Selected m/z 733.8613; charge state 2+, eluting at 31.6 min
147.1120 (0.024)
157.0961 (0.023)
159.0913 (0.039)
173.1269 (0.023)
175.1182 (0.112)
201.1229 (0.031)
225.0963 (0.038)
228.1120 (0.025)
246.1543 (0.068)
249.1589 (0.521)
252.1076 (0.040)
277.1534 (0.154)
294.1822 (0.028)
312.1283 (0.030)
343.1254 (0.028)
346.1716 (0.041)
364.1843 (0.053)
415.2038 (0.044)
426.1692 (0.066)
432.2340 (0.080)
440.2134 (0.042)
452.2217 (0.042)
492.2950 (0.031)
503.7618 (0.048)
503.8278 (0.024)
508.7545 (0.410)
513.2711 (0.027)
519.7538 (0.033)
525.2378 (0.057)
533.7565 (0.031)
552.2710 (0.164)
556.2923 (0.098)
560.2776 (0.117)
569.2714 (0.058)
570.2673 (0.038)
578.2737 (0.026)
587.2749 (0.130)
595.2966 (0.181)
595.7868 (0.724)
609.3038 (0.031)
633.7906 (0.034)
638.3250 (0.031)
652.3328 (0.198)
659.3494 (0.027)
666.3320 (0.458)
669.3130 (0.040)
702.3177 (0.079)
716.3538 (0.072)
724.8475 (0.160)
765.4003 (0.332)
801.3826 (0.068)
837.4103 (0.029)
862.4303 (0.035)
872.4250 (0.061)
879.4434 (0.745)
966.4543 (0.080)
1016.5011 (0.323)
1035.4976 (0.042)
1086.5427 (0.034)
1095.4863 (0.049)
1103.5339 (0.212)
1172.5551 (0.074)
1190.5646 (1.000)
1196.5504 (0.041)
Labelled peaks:
y1 +R: 175.1182
y2 +A: 246.1543
y3 +W: 432.2340
y4 +Y: 595.2966
y5 +A: 666.3320
y6 +V: 765.4003
y7 +N: 879.4434
y8 +H: 1016.5011
y8++: 508.7545
y9 +S: 1103.5339
y9++: 552.2710
y10 +S: 1190.5646
y10++: 595.7868
y11++ +I: 652.3328
b2 +YI: 277.1534
b3 +S: 364.1843
b6 +SHN: 702.3177
b7 +V: 801.3826
b8 +A: 872.4250
y3-NH3: 415.2038
y4-NH3: 578.2737
y10-H2O: 1172.5551
y10-NH3++: 587.2749
b3-H2O: 346.1716
b5-H2O: 570.2673
a2: 249.1589
p-H2O++: 724.8475
int IS-CO: 173.1269
int IS: 201.1229
int SH: 225.0963
int HN: 252.1076
int SSH: 312.1283
int SSHN: 426.1692
imm. W: 159.0913
What it could be:
1. YISSHNVAYWAR: 99%
Formula: C68H95N19O18
Calculated monoisotopic mass: 1465.7102 Da
Error: -1.5 ppm
Bond coverage: 11 of 11
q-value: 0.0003
Measured neutral mass: 1465.708 Da

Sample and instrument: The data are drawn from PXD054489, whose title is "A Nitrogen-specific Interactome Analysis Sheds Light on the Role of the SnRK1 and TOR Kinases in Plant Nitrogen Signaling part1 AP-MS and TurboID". The sample was obtained from Arabidopsis thaliana. The sample: strain: PSB-D cell culture; material: cell suspension culture cells. Digestion: trypsin. Spectra were acquired on Q Exactive.